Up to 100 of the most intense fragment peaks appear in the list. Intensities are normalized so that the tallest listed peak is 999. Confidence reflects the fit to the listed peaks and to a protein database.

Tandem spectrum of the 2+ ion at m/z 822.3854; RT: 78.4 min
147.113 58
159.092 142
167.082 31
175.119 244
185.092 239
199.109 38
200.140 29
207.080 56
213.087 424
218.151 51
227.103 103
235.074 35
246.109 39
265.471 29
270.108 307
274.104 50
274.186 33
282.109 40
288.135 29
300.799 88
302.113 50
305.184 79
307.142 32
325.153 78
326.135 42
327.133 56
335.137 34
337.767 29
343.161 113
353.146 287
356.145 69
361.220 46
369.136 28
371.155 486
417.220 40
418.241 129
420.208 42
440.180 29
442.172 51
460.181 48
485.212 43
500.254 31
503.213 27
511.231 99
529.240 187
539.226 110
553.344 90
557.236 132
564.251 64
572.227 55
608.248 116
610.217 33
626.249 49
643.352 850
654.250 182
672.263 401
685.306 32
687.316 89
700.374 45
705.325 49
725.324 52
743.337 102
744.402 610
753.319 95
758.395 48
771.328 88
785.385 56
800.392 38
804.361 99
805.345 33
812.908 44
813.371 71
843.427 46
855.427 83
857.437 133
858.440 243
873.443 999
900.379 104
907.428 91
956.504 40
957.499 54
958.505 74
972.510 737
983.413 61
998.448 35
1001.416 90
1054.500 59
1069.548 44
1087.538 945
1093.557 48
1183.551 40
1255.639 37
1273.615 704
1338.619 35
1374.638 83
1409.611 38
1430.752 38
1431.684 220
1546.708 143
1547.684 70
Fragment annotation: 175.119 is y1; 274.186 is y2; 361.220 is y3; 418.241 is y4; 643.352 is y6; 744.402 is y7; 873.443 is y8; 972.510 is y9; 1087.538 is y10; 1273.615 is y11; 1431.684 is y13; 1546.708 is y14; 213.087 is b2; 270.108 is b3; 371.155 is b4; 557.236 is b5; 672.263 is b6; 771.328 is b7; 900.379 is b8; 1001.416 is b9; 855.427 is y8-H2O; 353.146 is b4-H2O; 539.226 is b5-H2O; 654.250 is b6-H2O; 753.319 is b7-H2O; 983.413 is b9-H2O; 185.092 is a2; 343.161 is a4; 529.240 is a5; 743.337 is a7; 199.109 is internal-TP; 274.104 is internal-DGT; 288.135 is internal-TW; 302.113 is internal-WD; 460.181 is internal-DGTW; 159.092 is imm. W
ID: PDGTWDVETPQGSVR, probability 99%
PTMs: none | Monoisotopic mass: 1642.7587 Da | Error: -1.5 ppm | Bond coverage: 13 of 14 | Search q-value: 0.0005 | Organism: Rattus norvegicus | Observed mass: 1642.756 Da

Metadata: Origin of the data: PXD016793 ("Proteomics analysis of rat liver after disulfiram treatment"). The biological source of the sample is Rattus norvegicus. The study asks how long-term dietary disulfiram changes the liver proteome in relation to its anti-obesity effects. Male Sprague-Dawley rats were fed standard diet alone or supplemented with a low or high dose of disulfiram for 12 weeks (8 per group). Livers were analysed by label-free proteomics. Sample conditions: strain: Sprague-Dawley; material: liver; treatment: disulfiram; dose: 100 mg/kg body weight; medium: standard diet; time: 12 weeks. Digestion protease: trypsin. Peptides were fragmented with HCD and the spectra were recorded on Q Exactive.